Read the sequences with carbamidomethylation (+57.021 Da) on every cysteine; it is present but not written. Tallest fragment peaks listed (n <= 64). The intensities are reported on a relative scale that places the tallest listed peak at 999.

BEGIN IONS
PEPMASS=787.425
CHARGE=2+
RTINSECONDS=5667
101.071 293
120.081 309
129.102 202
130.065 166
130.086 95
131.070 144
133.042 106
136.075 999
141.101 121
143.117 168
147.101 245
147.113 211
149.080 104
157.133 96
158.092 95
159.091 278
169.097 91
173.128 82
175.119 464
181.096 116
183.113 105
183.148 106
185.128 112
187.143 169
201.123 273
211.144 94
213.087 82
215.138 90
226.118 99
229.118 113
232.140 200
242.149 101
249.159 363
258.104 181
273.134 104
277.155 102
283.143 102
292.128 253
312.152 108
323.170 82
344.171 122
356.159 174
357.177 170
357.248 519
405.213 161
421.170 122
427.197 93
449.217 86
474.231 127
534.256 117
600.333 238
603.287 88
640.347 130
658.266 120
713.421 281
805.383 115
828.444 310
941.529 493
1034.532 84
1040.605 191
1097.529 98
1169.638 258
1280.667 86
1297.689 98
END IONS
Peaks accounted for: Imm-Q 101.071, y1-18 129.102, y1-17 130.086, Imm-Y 136.075, y1 147.113, int. PI-28 183.148, int. EV-28 201.123, int. PI 211.144, int. EV 229.118, a2 249.159, b2 277.155, int. YQ 292.128, int. QEV 357.177, y3 357.248, b3 405.213, int. YQE 421.170, b4 534.256, y6 600.333, y12-18^2+ 640.347, y7 713.421, y8 828.444, y9 941.529, y10 1040.605, y11 1169.638, y12-17 1280.667, y12 1297.689
First choice: IYQEVIDLGGEPIK
Posterior probability: 99%
Elemental formula: C72H116N16O23 | Share of listed intensity explained: 55% | Cleavages seen: 9 of 13 | Observed mass: 1572.835 Da

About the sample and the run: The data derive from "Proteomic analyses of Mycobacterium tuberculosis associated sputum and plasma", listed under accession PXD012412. Organisms in this study: Mycobacterium tuberculosis and Homo sapiens. Sample details: extract: FASP tryptic digest. The enzyme used for digestion was trypsin. Recorded with HCD fragmentation (instrument: Q Exactive).